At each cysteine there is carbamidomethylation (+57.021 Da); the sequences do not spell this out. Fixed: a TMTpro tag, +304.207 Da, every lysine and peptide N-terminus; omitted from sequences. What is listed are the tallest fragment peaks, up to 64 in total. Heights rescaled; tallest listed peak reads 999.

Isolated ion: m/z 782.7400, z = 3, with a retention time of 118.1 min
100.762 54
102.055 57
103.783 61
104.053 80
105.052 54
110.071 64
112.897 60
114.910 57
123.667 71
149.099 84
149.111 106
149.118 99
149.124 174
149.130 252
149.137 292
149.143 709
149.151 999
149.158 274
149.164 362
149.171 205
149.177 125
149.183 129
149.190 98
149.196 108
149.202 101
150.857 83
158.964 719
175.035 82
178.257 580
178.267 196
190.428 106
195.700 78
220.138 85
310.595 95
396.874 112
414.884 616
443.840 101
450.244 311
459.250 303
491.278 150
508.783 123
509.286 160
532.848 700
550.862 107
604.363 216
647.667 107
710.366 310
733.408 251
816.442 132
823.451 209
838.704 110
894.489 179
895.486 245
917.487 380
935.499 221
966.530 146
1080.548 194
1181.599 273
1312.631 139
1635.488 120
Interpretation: EGIETTVMTDAAIFAVMSR [0.99]
Modified residues: only the fixed ones; Molecular formula: C95[13C]7H169N23[15N]2O33S2; Theoretical neutral mass: 2345.1932 Da; Mass error: +2.1 ppm; Intensity explained: 22%; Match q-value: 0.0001; From protein: Translation initiation factor eIF2B subunit beta (Eif2b2, Q99LD9); Order not shown by the fragments: E1-G2, D10-A11, F14-R19
Ion assignments:
- E immonium, 102.055
- M immonium, 104.053
- b2, 491.278
- b3, 604.363
- y6, 710.366
- b4, 733.408
- b5-H2O, 816.442
- y7, 823.451
- y8, 894.489
- b6-H2O, 917.487
- b6, 935.499
- y10, 1080.548
- y11, 1181.599
- y12, 1312.631

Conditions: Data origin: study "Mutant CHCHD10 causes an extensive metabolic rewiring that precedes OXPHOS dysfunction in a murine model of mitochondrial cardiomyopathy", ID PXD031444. The sample under study is from Mus musculus. Conditions of this sample: material: heart. The sample was digested using trypsin. The mass spectrometer used was Orbitrap Fusion Lumos, with HCD as the fragmentation method.